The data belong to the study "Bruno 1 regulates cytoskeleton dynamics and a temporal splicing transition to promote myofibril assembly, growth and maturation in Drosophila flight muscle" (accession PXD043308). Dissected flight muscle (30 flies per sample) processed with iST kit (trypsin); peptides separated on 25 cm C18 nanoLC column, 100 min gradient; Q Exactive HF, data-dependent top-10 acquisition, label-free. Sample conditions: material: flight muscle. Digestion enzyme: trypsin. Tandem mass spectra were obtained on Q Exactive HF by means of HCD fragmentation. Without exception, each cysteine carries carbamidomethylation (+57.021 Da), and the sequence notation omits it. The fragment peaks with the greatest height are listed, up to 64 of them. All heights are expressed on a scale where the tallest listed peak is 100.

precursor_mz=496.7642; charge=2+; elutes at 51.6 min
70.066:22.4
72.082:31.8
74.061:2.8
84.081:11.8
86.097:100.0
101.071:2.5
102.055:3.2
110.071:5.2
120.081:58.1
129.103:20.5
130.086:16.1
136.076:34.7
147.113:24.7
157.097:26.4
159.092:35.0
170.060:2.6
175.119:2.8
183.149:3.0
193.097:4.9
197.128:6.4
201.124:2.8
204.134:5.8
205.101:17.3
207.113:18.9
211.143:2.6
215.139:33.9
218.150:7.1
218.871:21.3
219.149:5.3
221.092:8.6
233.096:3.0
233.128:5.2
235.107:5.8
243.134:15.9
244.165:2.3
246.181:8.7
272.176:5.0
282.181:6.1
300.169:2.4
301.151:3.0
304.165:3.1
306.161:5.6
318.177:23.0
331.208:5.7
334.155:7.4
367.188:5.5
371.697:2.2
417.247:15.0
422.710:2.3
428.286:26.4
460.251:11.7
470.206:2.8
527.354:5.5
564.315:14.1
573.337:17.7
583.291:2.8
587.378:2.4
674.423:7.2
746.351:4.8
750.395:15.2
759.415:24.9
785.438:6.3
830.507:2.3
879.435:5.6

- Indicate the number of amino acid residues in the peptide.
  It contains 8 residues.

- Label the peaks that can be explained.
  86.097 imm L/I
120.081 imm F
159.092 imm W
215.139 a2
72.082 imm V
147.113 y1
318.177 y3
129.103 y1-H2O
130.086 y1-NH3
243.134 b2
750.395 y6
417.247 y4
564.315 y5
84.081 imm K-NH3
334.155 WF internal
204.134 y2
306.161 WF-CO internal
879.435 y7
367.188 y6-NH3++
102.055 imm E
301.151 y3-NH3
300.169 y3-H2O

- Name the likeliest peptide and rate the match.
  IEWFVNGK - almost certain

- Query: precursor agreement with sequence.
  Error +1.1 ppm vs. calculated m/z 496.7636.

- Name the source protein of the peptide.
  Titin (sls, Q9I7U4), residues 1324 to 1331.